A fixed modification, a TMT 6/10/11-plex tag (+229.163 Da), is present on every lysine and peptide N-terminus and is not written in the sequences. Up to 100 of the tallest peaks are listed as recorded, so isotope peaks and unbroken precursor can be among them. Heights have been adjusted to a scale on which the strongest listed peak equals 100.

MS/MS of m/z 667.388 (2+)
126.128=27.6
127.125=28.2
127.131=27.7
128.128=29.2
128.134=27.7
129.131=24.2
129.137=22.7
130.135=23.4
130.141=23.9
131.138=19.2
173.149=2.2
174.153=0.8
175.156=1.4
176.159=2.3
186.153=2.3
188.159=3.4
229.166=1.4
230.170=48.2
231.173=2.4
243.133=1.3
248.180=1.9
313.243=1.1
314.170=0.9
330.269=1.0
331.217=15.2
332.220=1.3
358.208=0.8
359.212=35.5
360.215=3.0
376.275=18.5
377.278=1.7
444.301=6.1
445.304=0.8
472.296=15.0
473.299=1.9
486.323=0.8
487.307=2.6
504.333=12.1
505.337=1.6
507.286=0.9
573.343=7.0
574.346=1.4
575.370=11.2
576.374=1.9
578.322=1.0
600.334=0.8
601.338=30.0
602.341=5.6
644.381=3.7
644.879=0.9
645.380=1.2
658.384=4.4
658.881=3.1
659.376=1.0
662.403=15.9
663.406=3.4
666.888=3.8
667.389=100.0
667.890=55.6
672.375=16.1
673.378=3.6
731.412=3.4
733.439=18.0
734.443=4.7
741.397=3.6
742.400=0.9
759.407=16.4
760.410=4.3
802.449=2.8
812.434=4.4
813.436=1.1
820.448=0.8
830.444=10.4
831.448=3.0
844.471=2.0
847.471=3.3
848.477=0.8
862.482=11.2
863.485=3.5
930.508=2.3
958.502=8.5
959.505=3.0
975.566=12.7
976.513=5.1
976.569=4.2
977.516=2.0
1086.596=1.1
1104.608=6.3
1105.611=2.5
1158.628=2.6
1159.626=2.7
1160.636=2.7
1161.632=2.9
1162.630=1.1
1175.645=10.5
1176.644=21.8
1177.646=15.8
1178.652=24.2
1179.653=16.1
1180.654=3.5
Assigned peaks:
376.275 → y1 +K
504.333 → y2 +Q
575.370 → y3 +A
662.403 → y4 +S
733.439 → y5 +A
862.482 → y6 +E
975.566 → y7 +L
359.212 → b1 +E
472.296 → b2 +L
601.338 → b3 +E
672.375 → b4 +A
759.407 → b5 +S
830.444 → b6 +A
958.502 → b7 +Q
486.323 → y2-H2O
487.307 → y2-NH3
844.471 → y6-H2O
741.397 → b5-H2O
812.434 → b6-H2O
331.217 → a1
444.301 → a2
573.343 → a3
644.381 → a4
731.412 → a5
802.449 → a6
930.508 → a7
658.384 → p-H2O 2+
667.389 → p 2+
243.133 → LE internal
314.170 → LEA internal
230.170 → intact tag
126.128 → tag reporter
127.125 → tag reporter
127.131 → tag reporter
128.128 → tag reporter
128.134 → tag reporter
129.131 → tag reporter
129.137 → tag reporter
130.135 → tag reporter
130.141 → tag reporter
131.138 → tag reporter
231.173 → intact tag isotope
332.220 → a1 isotope
360.215 → b1 isotope
377.278 → y1 isotope
445.304 → a2 isotope
473.299 → b2 isotope
505.337 → y2 isotope
574.346 → a3 isotope
576.374 → y3 isotope
602.341 → b3 isotope
645.380 → a4 isotope
658.881 → p-H2O 2+ isotope
663.406 → y4 isotope
667.890 → p 2+ isotope
673.378 → b4 isotope
734.443 → y5 isotope
742.400 → b5-H2O isotope
760.410 → b5 isotope
813.436 → b6-H2O isotope
831.448 → b6 isotope
863.485 → y6 isotope
959.505 → b7 isotope
976.569 → y7 isotope
Peptide candidates:
1. ELEASAQK | 0.99
Formula: C52[13C]8H102N12[15N]2O19
Intensity explained: 84%
Backbone bonds with an ion: 7 of 7
Protein match: Stretchin-Mlck, isoform U (Strn-Mlck, A0A0B4KG35)
Measured neutral mass: 1332.761 Da

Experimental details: Organism(s): Drosophila melanogaster. Sample conditions: run type: fraction series; strain: w1118; material: thorax (skeletal muscle), male; mixed conditions: age 1 week and 8 weeks; fraction: 5. Protein cleavage by trypsin. For these measurements the instrument was Orbitrap Fusion and fragmentation was done by HCD.